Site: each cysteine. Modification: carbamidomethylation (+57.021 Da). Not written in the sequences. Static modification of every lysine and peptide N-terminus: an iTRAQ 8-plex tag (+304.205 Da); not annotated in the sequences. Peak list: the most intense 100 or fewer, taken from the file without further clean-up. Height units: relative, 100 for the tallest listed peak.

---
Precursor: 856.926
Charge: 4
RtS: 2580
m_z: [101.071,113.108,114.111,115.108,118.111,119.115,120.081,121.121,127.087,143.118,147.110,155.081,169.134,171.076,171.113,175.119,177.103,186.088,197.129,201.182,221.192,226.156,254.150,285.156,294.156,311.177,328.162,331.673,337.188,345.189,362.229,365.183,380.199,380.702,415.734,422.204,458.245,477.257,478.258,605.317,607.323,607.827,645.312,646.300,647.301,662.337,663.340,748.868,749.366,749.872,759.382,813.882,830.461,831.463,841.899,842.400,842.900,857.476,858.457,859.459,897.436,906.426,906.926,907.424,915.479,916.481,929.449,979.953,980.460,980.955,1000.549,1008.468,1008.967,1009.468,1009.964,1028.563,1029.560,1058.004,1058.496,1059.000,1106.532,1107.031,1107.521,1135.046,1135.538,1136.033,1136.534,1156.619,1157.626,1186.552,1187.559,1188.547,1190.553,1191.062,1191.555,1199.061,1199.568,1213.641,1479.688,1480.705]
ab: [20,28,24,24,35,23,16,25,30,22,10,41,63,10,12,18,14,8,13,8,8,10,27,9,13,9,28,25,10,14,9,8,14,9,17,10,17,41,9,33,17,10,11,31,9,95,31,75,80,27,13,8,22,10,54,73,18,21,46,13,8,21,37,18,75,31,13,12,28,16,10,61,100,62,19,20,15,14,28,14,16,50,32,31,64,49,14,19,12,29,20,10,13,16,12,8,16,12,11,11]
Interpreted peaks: 175.12 = y1 | 345.19 = y3 | 646.30 = y6 | 380.20 = y7++ | 929.45 = y9 | 1186.55 = y12 | 748.87 = y15++ | 841.90 = y17++ | 906.43 = y18++ | 979.95 = y19++ | 1008.47 = y20++ | 1058.00 = y21++ | 1106.53 = y22++ | 1135.05 = y23++ | 1199.06 = y24++ | 362.23 = b1 | 477.26 = b2 | 605.32 = b3 | 662.34 = b4 | 759.38 = b5 | 915.48 = b7 | 1028.56 = b8 | 1156.62 = b9 | 1213.64 = b10 | 328.16 = y3-NH3 | 1479.69 = y15-NH3 | 1190.55 = y24-NH3++ | 645.31 = b4-NH3 | 127.09 = internal GP-CO | 143.12 = internal GL-CO | 155.08 = internal GP | 169.13 = internal PV-CO | 171.08 = internal P[+15.9949]G | 171.11 = internal GL | 186.09 = internal QG | 197.13 = internal PV | 254.15 = internal GPV | 101.07 = imm Q | 113.11 = reporter ion | 114.11 = reporter ion | 115.11 = reporter ion | 118.11 = reporter ion | 119.12 = reporter ion | 121.12 = reporter ion | 380.70 = y7++ isotope | 478.26 = b2 isotope | 647.30 = y6 isotope | 663.34 = b4 isotope | 749.37 = y15++ isotope | 749.87 = y15++ 2nd isotope | 842.40 = y17++ isotope | 842.90 = y17++ 2nd isotope | 906.93 = y18++ isotope | 907.42 = y18++ 2nd isotope | 916.48 = b7 isotope | 1008.97 = y20++ isotope | 1009.47 = y20++ 2nd isotope | 1009.96 = y20++ 3rd isotope | 1029.56 = b8 isotope | 1135.54 = y23++ isotope | 1136.03 = y23++ 2nd isotope | 1136.53 = y23++ 3rd isotope | 1157.63 = b9 isotope | 1187.56 = y12 isotope | 1191.06 = y24-NH3++ isotope | 1191.56 = y24-NH3++ 2nd isotope | 1199.57 = y24++ isotope
Sequence: GDQGPVGLQGPVGFEGEPGRP[+15.9949]GSP[+15.9949]GLP[+15.9949]GMP[+15.9949]GR
Conf.: moderate

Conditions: Sample origin: Capra hircus. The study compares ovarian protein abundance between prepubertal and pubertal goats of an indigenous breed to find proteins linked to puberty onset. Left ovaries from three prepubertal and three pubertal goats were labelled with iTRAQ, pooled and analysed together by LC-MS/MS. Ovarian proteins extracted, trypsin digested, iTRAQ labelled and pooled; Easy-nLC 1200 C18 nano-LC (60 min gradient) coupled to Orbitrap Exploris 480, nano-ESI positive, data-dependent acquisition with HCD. Sample conditions: strain: Anhui white goat; material: ovary; itraq mix: prepubertal and pubertal ovaries. Proteins were subjected to digestion with trypsin.